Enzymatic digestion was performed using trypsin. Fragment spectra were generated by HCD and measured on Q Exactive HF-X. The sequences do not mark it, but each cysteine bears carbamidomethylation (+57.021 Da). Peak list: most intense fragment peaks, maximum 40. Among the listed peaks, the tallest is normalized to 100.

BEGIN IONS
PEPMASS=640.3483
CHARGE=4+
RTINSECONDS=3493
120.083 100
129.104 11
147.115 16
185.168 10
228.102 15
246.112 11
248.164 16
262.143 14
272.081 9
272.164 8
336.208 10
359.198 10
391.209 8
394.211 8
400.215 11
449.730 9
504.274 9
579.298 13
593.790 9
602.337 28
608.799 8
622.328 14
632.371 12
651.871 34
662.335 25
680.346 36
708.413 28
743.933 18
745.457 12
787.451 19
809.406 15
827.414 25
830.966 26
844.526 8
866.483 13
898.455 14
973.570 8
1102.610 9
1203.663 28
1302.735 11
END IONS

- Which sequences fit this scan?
    VVHGGETFASSALVTEEVLKEIDK [0.99]

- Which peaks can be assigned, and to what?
  y1 (147.12), y2 (262.14), y4 (504.27), y5 (632.37), y6 (745.46), y7 (844.53), y8 (973.57), y9 (1102.61), y10 (1203.66), y10^2 (602.34), y11 (1302.74), y11^2 (651.87), y12^2 (708.41), y13^2 (743.93), y14^2 (787.45), y15^2 (830.97), y16^2 (866.48), b3 (336.21), b6 (579.30), b7 (680.35), b8 (827.41), b9 (898.46), b9^2 (449.73), y1-H2O (129.10), b7-H2O (662.34), b8-H2O (809.41), int(ASS-H2O) (228.10), int(ASS) (246.11), int(SAL) (272.16), int(SSAL) (359.20), F immonium (120.08)

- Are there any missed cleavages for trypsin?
  Missed sites: 1, after K20.

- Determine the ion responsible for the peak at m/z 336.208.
  The ion b3 accounts for m/z 336.208: the first 3 residues (VVH), charge 1+.

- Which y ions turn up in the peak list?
  y1, y2, y4, y5, y6, y7, y8, y9, y10, y11, y12, y13, y14, y15 and y16.